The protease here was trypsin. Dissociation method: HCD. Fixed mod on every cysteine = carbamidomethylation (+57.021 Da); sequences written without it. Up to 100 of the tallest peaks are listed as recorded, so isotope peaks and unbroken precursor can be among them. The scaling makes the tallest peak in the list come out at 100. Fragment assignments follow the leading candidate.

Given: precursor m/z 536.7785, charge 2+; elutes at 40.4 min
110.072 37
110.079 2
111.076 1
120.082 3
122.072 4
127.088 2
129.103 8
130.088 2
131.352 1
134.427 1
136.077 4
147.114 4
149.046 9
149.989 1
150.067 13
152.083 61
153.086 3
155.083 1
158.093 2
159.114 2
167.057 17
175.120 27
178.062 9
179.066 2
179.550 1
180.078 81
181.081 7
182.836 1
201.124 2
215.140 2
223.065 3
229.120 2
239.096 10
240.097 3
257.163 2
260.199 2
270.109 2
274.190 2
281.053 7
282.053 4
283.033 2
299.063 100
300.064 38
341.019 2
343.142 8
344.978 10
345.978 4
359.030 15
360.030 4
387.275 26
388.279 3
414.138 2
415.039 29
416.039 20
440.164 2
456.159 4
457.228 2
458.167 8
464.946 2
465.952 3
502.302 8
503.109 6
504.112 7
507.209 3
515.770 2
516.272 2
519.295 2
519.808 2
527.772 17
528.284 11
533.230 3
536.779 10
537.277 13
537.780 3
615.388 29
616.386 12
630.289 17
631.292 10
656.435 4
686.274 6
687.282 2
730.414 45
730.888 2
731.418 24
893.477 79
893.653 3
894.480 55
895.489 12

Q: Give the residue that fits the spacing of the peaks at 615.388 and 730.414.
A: The step is 115.026; aspartate (D) has residue mass 115.027 and matches it.

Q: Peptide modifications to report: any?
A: Yes, this peptide has acetylation on the N-terminus.

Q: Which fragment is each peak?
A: 175.12 = y1; 274.19 = y2; 387.28 = y3; 502.30 = y4; 615.39 = y5; 730.41 = y6; 893.48 = y7; 180.08 = b1; 343.14 = b2; 458.17 = b3; 158.09 = y1-NH3; 257.16 = y2-NH3; 440.16 = b3-H2O; 152.08 = a1; 527.77 = precursor-H2O 2+; 536.78 = precursor 2+; 201.12 = internal DL-CO; 229.12 = internal DL; 457.23 = internal DLDL; 507.21 = internal YDLD; 110.07 = Imm-H; 136.08 = Imm-Y; 111.08 = Imm-H M+1; 153.09 = a1 M+1; 181.08 = b1 M+1; 388.28 = y3 M+1; 616.39 = y5 M+1; 731.42 = y6 M+1; 894.48 = y7 M+1; 895.49 = y7 M+2

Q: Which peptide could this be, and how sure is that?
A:
#1 [Acetyl]-HYDLDLVR (99%)

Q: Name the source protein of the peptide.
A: N-acylethanolamine-hydrolyzing acid amidase (NAAA, Q02083), residues 54 to 61.

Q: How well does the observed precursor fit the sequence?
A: The m/z calculates to 536.7747, so the error is +7.0 ppm.